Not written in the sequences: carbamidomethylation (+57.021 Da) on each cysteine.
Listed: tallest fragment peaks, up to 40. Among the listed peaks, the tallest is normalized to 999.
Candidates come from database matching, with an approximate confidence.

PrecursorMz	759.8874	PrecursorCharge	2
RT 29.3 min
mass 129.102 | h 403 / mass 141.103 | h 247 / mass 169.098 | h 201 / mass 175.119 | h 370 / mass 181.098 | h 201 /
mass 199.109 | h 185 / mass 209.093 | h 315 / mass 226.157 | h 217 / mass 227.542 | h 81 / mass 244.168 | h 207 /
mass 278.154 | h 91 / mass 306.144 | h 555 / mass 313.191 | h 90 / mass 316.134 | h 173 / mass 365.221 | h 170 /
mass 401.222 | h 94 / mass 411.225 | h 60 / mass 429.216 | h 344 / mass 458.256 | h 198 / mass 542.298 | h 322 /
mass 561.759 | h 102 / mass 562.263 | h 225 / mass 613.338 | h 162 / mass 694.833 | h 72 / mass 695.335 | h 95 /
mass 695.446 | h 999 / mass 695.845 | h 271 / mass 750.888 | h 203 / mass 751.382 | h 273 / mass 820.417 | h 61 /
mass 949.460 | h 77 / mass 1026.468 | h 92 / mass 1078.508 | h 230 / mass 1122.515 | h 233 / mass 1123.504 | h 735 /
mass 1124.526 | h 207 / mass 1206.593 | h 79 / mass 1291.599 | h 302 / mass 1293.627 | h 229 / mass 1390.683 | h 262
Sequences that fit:
#1 KPSKEEQSFPWR	very high, 99%
Formula: C69H103N19O20 | Calculated mass: 1517.7627 Da | Backbone bonds with an ion: 8 of 11 | Protein: LysM domain protein (MXAN_3001, Q1D813) | Residues: 356-367 | Species: Myxococcus xanthus | Precursor neutral mass: 1517.760 Da | Residues the ladder does not order: Q7-F9, P10-W11
Fragment ions: 175.12 y1+ | 226.16 b2+ | 313.19 b3+ | 458.26 y3+ | 695.85 y11++ | 750.89 parent-H2O++ | 751.38 parent-NH3++ | 820.42 y6+ | 949.46 y7+ | 1078.51 y8+ | 1206.59 y9+ | 1293.63 y10+ | 1390.68 y11+

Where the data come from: The analysed material came from Myxococcus xanthus DK 1622. Sample conditions: strain: DK1622 derivative. Proteolytic enzyme: trypsin. The measurements were made on Q Exactive.